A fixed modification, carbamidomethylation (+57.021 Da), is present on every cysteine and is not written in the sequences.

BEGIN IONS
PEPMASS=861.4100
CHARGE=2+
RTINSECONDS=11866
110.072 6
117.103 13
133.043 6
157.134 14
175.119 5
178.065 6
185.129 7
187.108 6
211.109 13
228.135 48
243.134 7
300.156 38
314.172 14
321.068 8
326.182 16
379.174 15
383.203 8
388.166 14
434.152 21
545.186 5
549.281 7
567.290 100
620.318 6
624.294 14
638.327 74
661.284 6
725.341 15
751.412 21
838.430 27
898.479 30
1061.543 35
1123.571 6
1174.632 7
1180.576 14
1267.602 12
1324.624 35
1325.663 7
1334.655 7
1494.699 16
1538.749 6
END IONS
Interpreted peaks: y3 +HGL at 326.18 | y4 +G at 383.20 | y6 +PS at 567.29 | y7 +A at 638.33 | y8 +I at 751.41 | y9 +F at 898.48 | y10 +Y at 1061.54 | y11 +L at 1174.63 | y12 +C at 1334.66 | y13 +C at 1494.70 | b2 +VQ at 228.14 | b3 +C at 388.17 | b5 +CL at 661.28 | y6-H2O at 549.28 | y7-H2O at 620.32 | b2-NH3 at 211.11 | IA-CO internal at 157.13 | IA internal at 185.13 | CC internal at 321.07 | PSGH internal at 379.17 | CCL internal at 434.15 | H immonium at 110.07 | C(cam) immonium at 133.04
Rank 1: VQCCLYFIAPSGHGL
Est. probability: 99%
Alternative assignments: n/a
Calculated mass: 1720.8065 Da; Error: -0.6 ppm; Bonds covered: 10 of 14; From protein: Septin-7 (SEPTIN7, Q16181); Residues the ladder does not order: V1-Q2, P10-S11, H13-L15

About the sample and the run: The sample is from Homo sapiens. Experimental condition: strain: HEK293T; material: cells; method: Q Exactive, data-dependent MS/MS. Peptide fragmentation: HCD.